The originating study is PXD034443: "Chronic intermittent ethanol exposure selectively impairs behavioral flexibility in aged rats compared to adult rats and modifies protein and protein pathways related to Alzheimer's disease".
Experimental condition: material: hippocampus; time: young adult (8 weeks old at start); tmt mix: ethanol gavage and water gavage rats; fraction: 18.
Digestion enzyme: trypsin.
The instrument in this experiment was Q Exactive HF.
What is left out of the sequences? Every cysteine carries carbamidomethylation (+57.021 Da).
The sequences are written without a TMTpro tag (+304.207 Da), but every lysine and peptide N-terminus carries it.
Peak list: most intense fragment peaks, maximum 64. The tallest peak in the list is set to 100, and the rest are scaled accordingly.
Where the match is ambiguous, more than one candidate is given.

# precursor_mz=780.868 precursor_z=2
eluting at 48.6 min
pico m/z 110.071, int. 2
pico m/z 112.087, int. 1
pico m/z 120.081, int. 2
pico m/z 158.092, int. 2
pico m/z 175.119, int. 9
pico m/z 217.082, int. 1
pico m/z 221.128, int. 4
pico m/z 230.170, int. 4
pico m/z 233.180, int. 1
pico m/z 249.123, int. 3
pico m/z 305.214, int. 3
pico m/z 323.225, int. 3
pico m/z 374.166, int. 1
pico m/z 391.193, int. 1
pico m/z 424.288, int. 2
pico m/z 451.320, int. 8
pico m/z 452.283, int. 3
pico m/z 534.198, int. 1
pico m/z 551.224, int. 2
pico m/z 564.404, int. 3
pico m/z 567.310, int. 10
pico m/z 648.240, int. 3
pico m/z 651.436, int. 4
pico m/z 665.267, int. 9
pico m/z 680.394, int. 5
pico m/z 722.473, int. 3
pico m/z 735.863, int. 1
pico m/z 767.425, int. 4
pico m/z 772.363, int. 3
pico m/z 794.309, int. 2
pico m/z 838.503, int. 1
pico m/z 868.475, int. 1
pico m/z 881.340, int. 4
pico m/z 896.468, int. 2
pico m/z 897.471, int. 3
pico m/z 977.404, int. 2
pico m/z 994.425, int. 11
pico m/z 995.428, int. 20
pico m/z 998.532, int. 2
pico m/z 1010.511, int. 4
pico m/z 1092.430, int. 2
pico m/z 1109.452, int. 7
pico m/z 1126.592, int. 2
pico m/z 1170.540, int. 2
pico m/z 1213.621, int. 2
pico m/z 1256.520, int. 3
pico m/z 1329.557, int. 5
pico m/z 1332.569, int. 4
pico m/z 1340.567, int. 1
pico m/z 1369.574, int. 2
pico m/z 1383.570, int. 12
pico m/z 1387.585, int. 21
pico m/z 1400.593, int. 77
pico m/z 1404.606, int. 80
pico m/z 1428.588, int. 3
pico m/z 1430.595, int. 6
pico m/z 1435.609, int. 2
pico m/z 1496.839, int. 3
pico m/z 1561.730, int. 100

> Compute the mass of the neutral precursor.
1559.721 Da, from (m/z − 1.00728) × 2.

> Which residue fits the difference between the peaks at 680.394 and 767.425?
Taking the difference yields 87.031, in agreement with serine (S), residue mass 87.032.

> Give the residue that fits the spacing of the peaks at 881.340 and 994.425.
The separation is 113.085, consistent with leucine or isoleucine (L/I) at residue mass 113.084.

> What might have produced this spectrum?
{"FDLSENCSER": "99%"}

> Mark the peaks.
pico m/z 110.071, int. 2 n/a
pico m/z 112.087, int. 1 immonium R-NH3
pico m/z 120.081, int. 2 immonium F
pico m/z 158.092, int. 2 y1-NH3+
pico m/z 175.119, int. 9 y1+
pico m/z 217.082, int. 1 n/a
pico m/z 221.128, int. 4 n/a
pico m/z 230.170, int. 4 n/a
pico m/z 233.180, int. 1 n/a
pico m/z 249.123, int. 3 n/a
pico m/z 305.214, int. 3 tag ion
pico m/z 323.225, int. 3 n/a
pico m/z 374.166, int. 1 y3-NH3+
pico m/z 391.193, int. 1 y3+
pico m/z 424.288, int. 2 a1+
pico m/z 451.320, int. 8 n/a
pico m/z 452.283, int. 3 b1+
pico m/z 534.198, int. 1 y4-NH3+
pico m/z 551.224, int. 2 y4+
pico m/z 564.404, int. 3 n/a
pico m/z 567.310, int. 10 b2+
pico m/z 648.240, int. 3 y5-NH3+
pico m/z 651.436, int. 4 n/a
pico m/z 665.267, int. 9 y5+
pico m/z 680.394, int. 5 b3+
pico m/z 722.473, int. 3 n/a
pico m/z 735.863, int. 1 n/a
pico m/z 767.425, int. 4 b4+
pico m/z 772.363, int. 3 n/a
pico m/z 794.309, int. 2 y6+
pico m/z 838.503, int. 1 n/a
pico m/z 868.475, int. 1 a5+
pico m/z 881.340, int. 4 y7+
pico m/z 896.468, int. 2 b5+
pico m/z 897.471, int. 3 b5+ isotope
pico m/z 977.404, int. 2 y8-NH3+
pico m/z 994.425, int. 11 y8+
pico m/z 995.428, int. 20 n/a
pico m/z 998.532, int. 2 n/a
pico m/z 1010.511, int. 4 b6+
pico m/z 1092.430, int. 2 y9-NH3+
pico m/z 1109.452, int. 7 y9+
pico m/z 1126.592, int. 2 n/a
pico m/z 1170.540, int. 2 b7+
pico m/z 1213.621, int. 2 n/a
pico m/z 1256.520, int. 3 n/a
pico m/z 1329.557, int. 5 n/a
pico m/z 1332.569, int. 4 n/a
pico m/z 1340.567, int. 1 n/a
pico m/z 1369.574, int. 2 n/a
pico m/z 1383.570, int. 12 n/a
pico m/z 1387.585, int. 21 n/a
pico m/z 1400.593, int. 77 n/a
pico m/z 1404.606, int. 80 n/a
pico m/z 1428.588, int. 3 n/a
pico m/z 1430.595, int. 6 n/a
pico m/z 1435.609, int. 2 n/a
pico m/z 1496.839, int. 3 n/a
pico m/z 1561.730, int. 100 n/a

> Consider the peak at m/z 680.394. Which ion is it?
For m/z 680.394, the assignment is b3+: the first 3 residues (FDL), charge 1+.

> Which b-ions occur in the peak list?
b1, b2, b3, b4, b5, b6 and b7.